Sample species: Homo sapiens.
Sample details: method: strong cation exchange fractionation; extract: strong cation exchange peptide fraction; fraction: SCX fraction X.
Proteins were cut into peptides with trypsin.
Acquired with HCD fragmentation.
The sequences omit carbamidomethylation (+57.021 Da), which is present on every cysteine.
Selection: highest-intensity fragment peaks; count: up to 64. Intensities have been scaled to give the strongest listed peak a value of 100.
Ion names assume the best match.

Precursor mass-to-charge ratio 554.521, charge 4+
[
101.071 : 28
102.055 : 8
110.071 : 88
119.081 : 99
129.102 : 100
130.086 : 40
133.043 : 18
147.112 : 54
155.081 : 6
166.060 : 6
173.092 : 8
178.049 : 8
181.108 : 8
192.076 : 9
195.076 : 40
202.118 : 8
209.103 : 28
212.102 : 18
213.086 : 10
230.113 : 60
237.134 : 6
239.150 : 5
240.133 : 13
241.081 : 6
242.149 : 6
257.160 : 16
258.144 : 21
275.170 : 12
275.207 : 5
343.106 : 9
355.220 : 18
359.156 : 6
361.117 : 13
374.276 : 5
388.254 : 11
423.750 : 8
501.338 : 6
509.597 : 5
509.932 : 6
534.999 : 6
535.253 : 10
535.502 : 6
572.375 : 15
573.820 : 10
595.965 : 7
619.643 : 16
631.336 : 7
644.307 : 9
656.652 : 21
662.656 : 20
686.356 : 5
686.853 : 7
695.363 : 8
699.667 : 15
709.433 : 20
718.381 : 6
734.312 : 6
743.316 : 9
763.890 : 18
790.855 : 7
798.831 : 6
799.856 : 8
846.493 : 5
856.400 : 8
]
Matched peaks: y1 +K = 147.112, y2 +Q = 275.170, y3 +L = 388.254, y4 +L = 501.338, y5 +A = 572.375, y6 +H = 709.433, y6++ = 355.220, y7 +H = 846.493, y7++ = 423.750, y10++ +TQA = 573.820, y11++ +D = 631.336, y12++ +Q = 695.363, y13++ +H = 763.890, y13+++ = 509.597, y15+++ +CV = 595.965, y16+++ +A = 619.643, y17+++ +E = 662.656, b2 +TQ = 230.113, b3 +E = 359.156, y1-H2O = 129.102, y1-NH3 = 130.086, y2-H2O = 257.160, y2-NH3 = 258.144, y12-H2O++ = 686.356, y12-NH3++ = 686.853, b2-H2O = 212.102, b2-NH3 = 213.086, a2 = 202.118, internal-AH-CO = 181.108, internal-AH = 209.103, internal-VH = 237.134, internal-LQ = 242.149, internal-EAC-H2O = 343.106, internal-EAC = 361.117, imm(Q) = 101.071, imm(E) = 102.055, imm(H) = 110.071, imm(C(cam)) = 133.043, y13+++ iso1 = 509.932
Plausible peptides:
  TQEACVHQDTQAHHALLQK (confidence 0.99)
Mods: only the fixed ones; Share of listed intensity explained: 70%; Source protein: Pericentrin (PCNT, O95613); Location: 2775-2793; Measured neutral mass: 2214.055 Da; Order not fixed by the main ion series: T1-Q2, C5-V6, T10-A12